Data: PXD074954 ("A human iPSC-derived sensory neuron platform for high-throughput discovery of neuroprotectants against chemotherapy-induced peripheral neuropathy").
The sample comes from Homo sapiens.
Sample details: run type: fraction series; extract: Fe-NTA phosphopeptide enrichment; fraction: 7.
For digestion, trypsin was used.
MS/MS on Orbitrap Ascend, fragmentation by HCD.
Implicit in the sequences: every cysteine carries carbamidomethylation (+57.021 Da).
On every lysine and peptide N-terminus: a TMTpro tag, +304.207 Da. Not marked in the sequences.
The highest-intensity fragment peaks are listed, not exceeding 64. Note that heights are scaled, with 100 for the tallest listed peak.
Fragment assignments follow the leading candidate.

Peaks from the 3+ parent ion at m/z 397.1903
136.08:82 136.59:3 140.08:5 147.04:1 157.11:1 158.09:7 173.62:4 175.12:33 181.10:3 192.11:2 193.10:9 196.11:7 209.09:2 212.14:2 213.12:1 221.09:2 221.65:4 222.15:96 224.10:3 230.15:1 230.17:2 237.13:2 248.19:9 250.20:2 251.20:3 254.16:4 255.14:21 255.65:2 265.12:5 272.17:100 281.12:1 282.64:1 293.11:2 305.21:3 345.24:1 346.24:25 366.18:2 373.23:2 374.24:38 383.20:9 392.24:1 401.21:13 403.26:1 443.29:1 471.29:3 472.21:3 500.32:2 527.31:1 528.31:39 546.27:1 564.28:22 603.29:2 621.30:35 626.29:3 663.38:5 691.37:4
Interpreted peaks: y1 +R = 175.12; y2 +P = 272.17; y2 2+ = 136.59; y3 +E = 401.21; y4 +Y = 564.28; y4 2+ = 282.64; y5 +G = 621.30; b1 +S(ph) = 472.21; b3 +PG = 626.29; y1-H2O = 157.11; y1-NH3 = 158.09; y2-H2O = 254.16; y2-NH3 = 255.14; y3-H2O = 383.20; y3-H2O 2+ = 192.11; y4-H2O = 546.27; y5-H2O = 603.29; b2-H3PO4 = 471.29; b3-H3PO4 = 528.31; b4-H3PO4 = 691.37; int GY-CO = 193.10; int GY = 221.09; int YE-CO = 265.12; int YE = 293.11; immonium Y = 136.08; intact tag = 305.21
Assignment: S(ph)PGYEPR
Conf.: near certain, 99%
Runners-up: -
Explained intensity: 64%; Bonds covered: 6 of 6; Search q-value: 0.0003; Protein match: Zinc finger protein 768 (ZNF768, Q9H5H4); Measured neutral mass: 1188.549 Da; Residues whose order the peaks leave open: none